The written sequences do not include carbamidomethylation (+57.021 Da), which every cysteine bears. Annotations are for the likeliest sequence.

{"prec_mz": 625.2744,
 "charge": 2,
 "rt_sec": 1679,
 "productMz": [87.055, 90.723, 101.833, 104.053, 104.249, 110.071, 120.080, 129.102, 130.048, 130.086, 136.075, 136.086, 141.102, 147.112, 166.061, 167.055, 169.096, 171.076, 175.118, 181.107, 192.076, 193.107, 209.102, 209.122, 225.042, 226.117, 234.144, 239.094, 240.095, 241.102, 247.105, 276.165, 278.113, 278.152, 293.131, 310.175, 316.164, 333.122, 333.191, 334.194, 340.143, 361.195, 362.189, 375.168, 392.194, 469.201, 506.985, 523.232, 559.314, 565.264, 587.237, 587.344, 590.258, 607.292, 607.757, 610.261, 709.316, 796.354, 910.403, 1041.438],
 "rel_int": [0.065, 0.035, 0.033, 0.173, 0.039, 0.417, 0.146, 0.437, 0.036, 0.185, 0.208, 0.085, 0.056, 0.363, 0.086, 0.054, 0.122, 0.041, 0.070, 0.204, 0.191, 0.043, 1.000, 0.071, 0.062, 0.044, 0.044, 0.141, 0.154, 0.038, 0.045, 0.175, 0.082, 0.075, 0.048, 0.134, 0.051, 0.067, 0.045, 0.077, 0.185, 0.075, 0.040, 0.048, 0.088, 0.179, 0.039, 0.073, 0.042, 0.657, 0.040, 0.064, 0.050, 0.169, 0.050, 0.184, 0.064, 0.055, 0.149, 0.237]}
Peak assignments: {"147.112": "y1", "278.152": "y2", "392.194": "y3", "523.232": "y4", "610.261": "y5", "796.354": "y7", "910.403": "y8", "1041.438": "y9", "209.102": "b2", "340.143": "b3", "129.102": "y1-H2O", "130.086": "y1-NH3", "375.168": "y3-NH3", "709.316": "b7-H2O", "181.107": "a2", "333.122": "internal MNS", "87.055": "immonium N", "104.053": "immonium M", "110.071": "immonium H"}
Interpretation: AHMNSVSMNMK
Conf.: fairly confident, 90%
Runners-up: none found
Modifications: none
Molecular formula: C49H84N16O16S3
Theoretical neutral mass: 1248.5413 Da
Precursor error: -5.7 ppm
Matched intensity: 51%
Backbone bonds with an ion: 8 of 10
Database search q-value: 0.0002
Protein: VPS24 (MEDL_47859, A0A8S3TP05)
Position in protein: 82-92
Organism: Mytilus edulis
Neutral mass: 1248.534 Da

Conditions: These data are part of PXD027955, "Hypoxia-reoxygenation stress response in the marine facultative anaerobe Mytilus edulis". The material is from Mytilus edulis. The sample: material: digestive gland mitochondria; extract: phosphoprotein enrichment; treatment: hypoxia-reoxygenation (10 min anoxia, 15 min reoxygenation). The digesting enzyme was trypsin. What were the spectra measured on? Q Exactive.